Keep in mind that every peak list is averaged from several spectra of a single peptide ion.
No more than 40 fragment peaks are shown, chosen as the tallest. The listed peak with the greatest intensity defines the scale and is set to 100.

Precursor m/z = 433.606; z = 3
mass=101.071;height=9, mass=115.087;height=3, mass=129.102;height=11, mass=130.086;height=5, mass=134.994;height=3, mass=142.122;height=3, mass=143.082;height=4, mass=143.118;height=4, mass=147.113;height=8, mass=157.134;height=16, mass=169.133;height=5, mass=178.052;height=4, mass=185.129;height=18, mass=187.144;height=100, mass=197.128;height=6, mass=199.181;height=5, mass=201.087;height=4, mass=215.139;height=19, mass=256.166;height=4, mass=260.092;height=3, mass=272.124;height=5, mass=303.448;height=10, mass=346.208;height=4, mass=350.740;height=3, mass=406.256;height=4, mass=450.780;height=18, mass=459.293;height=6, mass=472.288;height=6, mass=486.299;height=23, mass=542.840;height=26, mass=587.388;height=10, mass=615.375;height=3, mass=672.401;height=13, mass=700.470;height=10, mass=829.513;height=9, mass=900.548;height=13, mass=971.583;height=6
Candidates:
  TLLAAEIKLAQK [very strong, 99%]
Monoisotopic mass: 1297.7969 Da | Intensity explained: 85%
Interpreted peaks:
147.11  y1+
346.21  y3+
459.29  y4+
587.39  y5+
700.47  y6+
350.74  y6++
829.51  y7+
900.55  y8+
450.78  y8++
971.58  y9+
486.30  y9++
542.84  y10++
215.14  b2+
129.10  y1-H2O+
130.09  y1-NH3+
406.26  y7-H2O++
197.13  b2-H2O+
187.14  a2+
115.09  int AA-CO
143.08  int AA
157.13  int LA-CO
185.13  int LA
201.09  int AE
256.17  int LAA
272.12  int AAE
101.07  Q immonium

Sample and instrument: The origin of the sample is Escherichia coli. Note that fragmentation was by HCD.